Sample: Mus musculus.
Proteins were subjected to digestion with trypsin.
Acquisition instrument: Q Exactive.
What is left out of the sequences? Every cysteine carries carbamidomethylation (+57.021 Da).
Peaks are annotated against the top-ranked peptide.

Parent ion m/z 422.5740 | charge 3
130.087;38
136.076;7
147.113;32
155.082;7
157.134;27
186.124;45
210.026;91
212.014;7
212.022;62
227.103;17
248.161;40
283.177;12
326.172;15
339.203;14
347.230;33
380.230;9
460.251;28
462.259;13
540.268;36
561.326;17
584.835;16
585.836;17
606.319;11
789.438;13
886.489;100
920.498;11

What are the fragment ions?
147.11	y1 +K
248.16	y2 +T
347.23	y3 +V
462.26	y4 +D
561.33	y5 +V
789.44	y7 +EV
886.49	y8 +P
584.84	y11 2+ +PGK
380.23	b4
460.25	b9 2+
130.09	y1-NH3
155.08	internal PG
186.12	internal GK
227.10	internal PE
283.18	internal PGK
326.17	internal PEV
540.27	internal PEVVD

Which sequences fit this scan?
PPGKPEVVDVTK (0.99)